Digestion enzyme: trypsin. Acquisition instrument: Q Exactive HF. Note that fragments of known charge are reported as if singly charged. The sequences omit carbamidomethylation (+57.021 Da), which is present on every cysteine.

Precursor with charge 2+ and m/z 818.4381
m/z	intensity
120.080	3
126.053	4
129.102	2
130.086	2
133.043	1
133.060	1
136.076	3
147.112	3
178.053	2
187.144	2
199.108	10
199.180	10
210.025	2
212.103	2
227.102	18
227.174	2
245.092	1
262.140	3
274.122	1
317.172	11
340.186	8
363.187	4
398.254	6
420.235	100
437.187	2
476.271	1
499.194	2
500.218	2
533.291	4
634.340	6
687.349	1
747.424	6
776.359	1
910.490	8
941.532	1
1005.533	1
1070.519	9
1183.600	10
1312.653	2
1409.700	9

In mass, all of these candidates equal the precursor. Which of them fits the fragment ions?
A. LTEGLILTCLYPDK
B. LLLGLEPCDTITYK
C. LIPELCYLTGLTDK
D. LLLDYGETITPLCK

Candidate C, LIPELCYLTGLTDK.

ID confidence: 0.99
Peak assignments: y1 +K 147.11; y2 +D 262.14; y3 +T 363.19; y4 +L 476.27; y5 +G 533.29; y6 +T 634.34; y7 +L 747.42; y8 +Y 910.49; y9 +C 1070.52; y10 +L 1183.60; y11 +E 1312.65; y12 +P 1409.70; b2 +LI 227.17; y1-18 129.10; y1-17 130.09; a2 199.18; internal IPE 340.19; internal LCY 437.19; internal PELC 500.22; internal PELCYL 776.36; Imm-C(cam) 133.04; Imm-Y 136.08